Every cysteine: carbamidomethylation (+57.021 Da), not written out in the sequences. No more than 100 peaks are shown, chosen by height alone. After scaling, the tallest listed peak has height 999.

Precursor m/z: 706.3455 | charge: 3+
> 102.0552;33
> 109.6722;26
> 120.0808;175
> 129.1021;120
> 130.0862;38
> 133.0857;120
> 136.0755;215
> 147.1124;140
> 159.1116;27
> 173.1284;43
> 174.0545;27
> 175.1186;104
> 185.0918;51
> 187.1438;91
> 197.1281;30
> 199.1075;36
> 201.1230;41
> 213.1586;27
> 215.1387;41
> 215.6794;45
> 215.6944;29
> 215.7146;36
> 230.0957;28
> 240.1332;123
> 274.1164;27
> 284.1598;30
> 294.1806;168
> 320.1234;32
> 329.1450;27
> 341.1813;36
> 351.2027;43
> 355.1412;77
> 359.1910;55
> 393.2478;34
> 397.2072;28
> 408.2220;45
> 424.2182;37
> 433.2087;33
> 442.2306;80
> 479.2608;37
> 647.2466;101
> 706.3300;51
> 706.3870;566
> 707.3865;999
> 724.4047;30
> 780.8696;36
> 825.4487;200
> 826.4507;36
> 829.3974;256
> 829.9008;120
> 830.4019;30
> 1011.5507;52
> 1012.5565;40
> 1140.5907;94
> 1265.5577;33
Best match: GSLTTPPCYESVTW(diox)IVFK [85%]
PTMs: dioxidation on W14; Elemental formula: C97H145N21O30S; Calculated mass: 2116.0187 Da; Cleavages seen: 10 of 17; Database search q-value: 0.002; Observed mass: 2116.015 Da
Interpreted peaks: y13^2 = 829.3974, imm Y = 136.0755, y6 = 825.4487, imm F = 120.0808, y2 = 294.1806, y1 = 147.1124, b3-H2O = 240.1332, y13^2 iso1 = 829.9008, y1-H2O = 129.1021, internal PPCYE = 647.2466, y9 = 1140.5907, internal LT-CO = 187.1438, b5-H2O = 442.2306, internal PPC = 355.1412, b4 = 359.1910, y8 = 1011.5507, internal SL-CO = 173.1284, internal LT = 215.1387, internal SL = 201.1230, y8 iso1 = 1012.5565, y1-NH3 = 130.0862, b4-H2O = 341.1813, y12^2 = 780.8696, internal TP = 199.1075, y6 iso1 = 826.4507, y3 = 393.2478, internal TW(diox)I = 433.2087, imm E = 102.0552, internal TW(diox) = 320.1234, y3^2 = 197.1281, y5 = 724.4047, y13^2 iso2 = 830.4019, internal TTPP = 397.2072, internal IV = 213.1586

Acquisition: Protein cleavage by trypsin. Acquisition was done on Q Exactive HF.